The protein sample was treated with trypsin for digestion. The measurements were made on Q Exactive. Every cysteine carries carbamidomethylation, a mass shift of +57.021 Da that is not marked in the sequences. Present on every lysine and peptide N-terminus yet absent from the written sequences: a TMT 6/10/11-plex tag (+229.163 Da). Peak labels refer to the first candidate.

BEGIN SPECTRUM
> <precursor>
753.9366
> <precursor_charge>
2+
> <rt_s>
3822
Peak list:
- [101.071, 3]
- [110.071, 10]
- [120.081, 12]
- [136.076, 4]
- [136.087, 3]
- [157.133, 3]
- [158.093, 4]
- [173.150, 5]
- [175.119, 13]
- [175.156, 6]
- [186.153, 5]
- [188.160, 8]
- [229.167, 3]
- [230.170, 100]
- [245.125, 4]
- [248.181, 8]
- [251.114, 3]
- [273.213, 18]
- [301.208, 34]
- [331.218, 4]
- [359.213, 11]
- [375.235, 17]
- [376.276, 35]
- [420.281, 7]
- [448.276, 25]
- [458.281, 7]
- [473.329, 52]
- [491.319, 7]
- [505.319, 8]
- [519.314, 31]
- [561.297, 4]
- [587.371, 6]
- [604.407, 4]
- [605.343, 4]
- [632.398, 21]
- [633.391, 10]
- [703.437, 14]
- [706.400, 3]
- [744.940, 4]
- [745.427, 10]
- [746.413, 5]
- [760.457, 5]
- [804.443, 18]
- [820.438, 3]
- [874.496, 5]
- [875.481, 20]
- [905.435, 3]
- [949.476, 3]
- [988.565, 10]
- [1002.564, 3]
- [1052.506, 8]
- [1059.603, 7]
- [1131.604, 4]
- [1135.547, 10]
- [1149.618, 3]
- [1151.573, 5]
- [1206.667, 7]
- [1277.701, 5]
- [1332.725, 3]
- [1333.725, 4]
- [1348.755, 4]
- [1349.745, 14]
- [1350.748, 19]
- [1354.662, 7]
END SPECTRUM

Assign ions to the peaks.
imm. Q at 101.071, imm. F at 120.081, cleaved tag at 230.170, a1 at 273.213, b1 at 301.208, y1 at 376.276, a2 at 420.281, b2 at 448.276, a3 at 491.319, y2 at 505.319, b3 at 519.314, a4 at 604.407, b4 at 632.398, b5 at 703.437, parent-H2O^2 at 744.940, parent-NH3^2 at 745.427, b6 at 760.457, y5 at 804.443, b7 at 874.496, y6 at 875.481, y7 at 988.565, b8 at 1002.564, y8 at 1059.603, b9 at 1131.604, y9 at 1206.667

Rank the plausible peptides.
AFALAGNQEK 99%

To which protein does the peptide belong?
Alpha-2-macroglobulin (A2M, A0A8C0PDB0), residues 1154 to 1163.